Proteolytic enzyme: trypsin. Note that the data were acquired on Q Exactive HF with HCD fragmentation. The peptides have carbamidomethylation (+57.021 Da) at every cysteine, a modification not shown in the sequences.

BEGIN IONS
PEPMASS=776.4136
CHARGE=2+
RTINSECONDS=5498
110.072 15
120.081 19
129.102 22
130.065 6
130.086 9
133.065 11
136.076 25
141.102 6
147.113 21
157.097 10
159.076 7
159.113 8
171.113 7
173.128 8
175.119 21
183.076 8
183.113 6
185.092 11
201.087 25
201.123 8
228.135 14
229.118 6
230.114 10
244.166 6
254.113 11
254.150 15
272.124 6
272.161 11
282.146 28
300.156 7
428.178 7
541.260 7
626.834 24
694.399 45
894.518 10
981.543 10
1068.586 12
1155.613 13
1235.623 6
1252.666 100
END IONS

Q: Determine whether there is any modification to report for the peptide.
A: Yes. The peptide carries the following: acetylation on the N-terminus.

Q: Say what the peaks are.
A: 175.12 (y1), 694.40 (y6), 894.52 (y8), 981.54 (y9), 1068.59 (y10), 1155.61 (y11), 1252.67 (y12), 626.83 (y12 2+), 201.09 (b2), 300.16 (b3), 183.08 (b2-H2O), 282.15 (b3-H2O), 272.16 (a3), 157.10 (internal PS-CO), 173.13 (internal SL-CO), 183.11 (internal SL-H2O), 185.09 (internal PS), 201.12 (internal SL), 254.11 (internal PSS-H2O), 272.12 (internal PSS), 110.07 (H immonium)

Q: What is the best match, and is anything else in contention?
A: [+42.0106]-ASVPSSSSLPVSHVR [0.99]

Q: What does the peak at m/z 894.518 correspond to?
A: The ion observed at m/z 894.518 is y8. It represents the last 8 residues (SLPVSHVR), charge 1+.

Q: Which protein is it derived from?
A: Mitogen-activated protein kinase pmk-3 (pmk-3, O44514, Caenorhabditis elegans), residues 2 to 16.

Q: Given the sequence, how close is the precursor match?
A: The calculated m/z equals 776.4099; accordingly, the error equals +4.8 ppm.

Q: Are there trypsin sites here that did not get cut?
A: No missed cleavages.